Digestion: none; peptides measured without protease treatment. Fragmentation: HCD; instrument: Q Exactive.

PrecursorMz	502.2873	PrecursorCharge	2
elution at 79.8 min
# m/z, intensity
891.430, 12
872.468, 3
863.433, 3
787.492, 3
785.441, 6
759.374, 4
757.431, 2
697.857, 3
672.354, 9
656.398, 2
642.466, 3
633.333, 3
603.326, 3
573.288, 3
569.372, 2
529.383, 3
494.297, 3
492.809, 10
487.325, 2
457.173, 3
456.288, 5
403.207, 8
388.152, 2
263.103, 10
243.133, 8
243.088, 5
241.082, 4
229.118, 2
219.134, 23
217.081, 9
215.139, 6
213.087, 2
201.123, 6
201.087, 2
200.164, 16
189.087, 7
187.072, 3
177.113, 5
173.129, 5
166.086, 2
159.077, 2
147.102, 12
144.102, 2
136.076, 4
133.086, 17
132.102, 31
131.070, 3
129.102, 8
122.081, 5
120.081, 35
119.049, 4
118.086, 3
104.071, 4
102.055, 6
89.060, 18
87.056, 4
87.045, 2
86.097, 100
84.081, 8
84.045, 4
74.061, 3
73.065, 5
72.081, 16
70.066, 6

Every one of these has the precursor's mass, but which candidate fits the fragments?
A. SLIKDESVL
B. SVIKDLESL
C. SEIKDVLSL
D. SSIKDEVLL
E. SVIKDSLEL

Option C: SEIKDVLSL.

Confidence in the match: 0.99
Annotation:
72.081 immonium V
84.045 immonium E-H2O
84.081 immonium K-NH3
86.097 immonium L/I
102.055 immonium E
132.102 y(1)
189.087 a(2)
201.123 y(2)-H2O
215.139 internal-EI-CO
217.081 b(2)
219.134 y(2)
243.133 internal-EI
573.288 b(5)
656.398 y(6)-H2O
672.354 b(6)
785.441 b(7)
787.492 y(7)
872.468 b(8)